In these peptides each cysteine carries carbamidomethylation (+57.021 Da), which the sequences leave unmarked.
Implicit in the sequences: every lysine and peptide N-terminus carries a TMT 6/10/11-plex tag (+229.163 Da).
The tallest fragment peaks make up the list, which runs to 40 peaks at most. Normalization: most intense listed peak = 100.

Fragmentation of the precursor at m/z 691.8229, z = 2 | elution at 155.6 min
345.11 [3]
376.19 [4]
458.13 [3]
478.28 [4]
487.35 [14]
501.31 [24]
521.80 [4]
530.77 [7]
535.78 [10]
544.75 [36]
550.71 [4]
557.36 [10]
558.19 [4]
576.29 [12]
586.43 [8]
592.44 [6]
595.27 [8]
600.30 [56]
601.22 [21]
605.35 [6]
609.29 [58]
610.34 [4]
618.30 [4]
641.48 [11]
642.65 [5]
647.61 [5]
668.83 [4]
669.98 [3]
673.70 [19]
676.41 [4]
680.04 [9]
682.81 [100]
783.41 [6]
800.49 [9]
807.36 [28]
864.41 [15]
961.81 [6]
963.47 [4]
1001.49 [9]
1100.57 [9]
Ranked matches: {"DLFSDGHSEF": "confident"}
Mods: only the fixed ones; Formula: C59[13C]4H88N13[15N]O21; Monoisotopic mass: 1381.6353 Da; Error: -2.9 ppm; Matched intensity: 62%; Bonds covered: 7 of 9; From protein: Protein disulfide-isomerase A3 (Pdia3, P11598); Taxon: Rattus norvegicus; Precursor neutral mass: 1381.631 Da; Residues the ladder does not order: L2-F3, S4-D5
Annotation:
345.11 [3] b1
376.19 [4] unassigned
458.13 [3] unassigned
478.28 [4] unassigned
487.35 [14] unassigned
501.31 [24] b7 2+ or y4-H2O
521.80 [4] unassigned
530.77 [7] unassigned
535.78 [10] unassigned
544.75 [36] b8 2+
550.71 [4] unassigned
557.36 [10] unassigned
558.19 [4] unassigned
576.29 [12] y5
586.43 [8] unassigned
592.44 [6] unassigned
595.27 [8] unassigned
600.30 [56] b9-H2O 2+
601.22 [21] unassigned
605.35 [6] b3
609.29 [58] b9 2+
610.34 [4] unassigned
618.30 [4] unassigned
641.48 [11] unassigned
642.65 [5] unassigned
647.61 [5] unassigned
668.83 [4] unassigned
669.98 [3] unassigned
673.70 [19] unassigned
676.41 [4] unassigned
680.04 [9] unassigned
682.81 [100] parent-H2O 2+
783.41 [6] unassigned
800.49 [9] unassigned
807.36 [28] b5
864.41 [15] b6
961.81 [6] unassigned
963.47 [4] unassigned
1001.49 [9] b7
1100.57 [9] unassigned

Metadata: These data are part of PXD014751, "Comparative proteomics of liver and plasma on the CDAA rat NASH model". Sample: Rattus norvegicus. The sample: strain: Han Wistar (RjHan:WI); time: 12 weeks on diet; diet: CDAA and CSAA animals mixed in one TMT plex. Peptides were generated by digestion with trypsin. Mass spectrometer: Orbitrap Fusion Lumos. Fragmentation method: CID. Fragments were measured at unit resolution, so match them within 0.5 m/z.